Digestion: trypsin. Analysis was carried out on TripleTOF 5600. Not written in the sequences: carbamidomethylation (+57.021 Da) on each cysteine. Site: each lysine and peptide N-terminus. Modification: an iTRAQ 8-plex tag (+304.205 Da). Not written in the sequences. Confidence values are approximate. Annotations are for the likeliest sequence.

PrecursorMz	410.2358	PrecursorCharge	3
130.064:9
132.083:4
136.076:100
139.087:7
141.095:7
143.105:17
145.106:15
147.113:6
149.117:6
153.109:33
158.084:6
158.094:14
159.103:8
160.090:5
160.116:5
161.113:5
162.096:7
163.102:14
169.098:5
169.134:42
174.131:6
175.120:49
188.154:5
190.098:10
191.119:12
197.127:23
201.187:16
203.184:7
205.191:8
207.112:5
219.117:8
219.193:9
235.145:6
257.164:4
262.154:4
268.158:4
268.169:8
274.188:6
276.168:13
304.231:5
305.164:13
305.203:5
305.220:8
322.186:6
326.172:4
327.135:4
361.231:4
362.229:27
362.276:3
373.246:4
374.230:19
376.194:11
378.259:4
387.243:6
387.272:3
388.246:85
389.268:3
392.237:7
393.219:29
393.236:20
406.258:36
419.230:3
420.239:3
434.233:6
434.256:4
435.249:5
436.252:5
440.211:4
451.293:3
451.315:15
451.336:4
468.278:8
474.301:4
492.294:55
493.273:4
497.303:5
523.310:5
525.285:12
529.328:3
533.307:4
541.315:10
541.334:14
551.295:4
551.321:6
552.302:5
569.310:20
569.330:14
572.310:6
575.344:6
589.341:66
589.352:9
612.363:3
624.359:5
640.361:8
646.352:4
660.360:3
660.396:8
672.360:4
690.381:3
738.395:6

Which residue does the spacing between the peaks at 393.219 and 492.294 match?
The match is valine (V): gap 99.075, residue mass 99.068.

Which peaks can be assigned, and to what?
175.120: y1, 322.186: y2, 393.219: y3, 492.294: y4, 589.341: y5, 406.258: b1, 569.330: b2, 640.361: b3, 158.094: y1-NH3, 305.164: y2-NH3, 376.194: y3-NH3, 572.310: y5-NH3, 551.321: b2-H2O, 378.259: a1, 541.334: a2, 612.363: a3, 136.076: imm Y

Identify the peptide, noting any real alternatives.
TYAPVAFR
Match confidence: 0.99

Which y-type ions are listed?
y1, y2, y3, y4 and y5.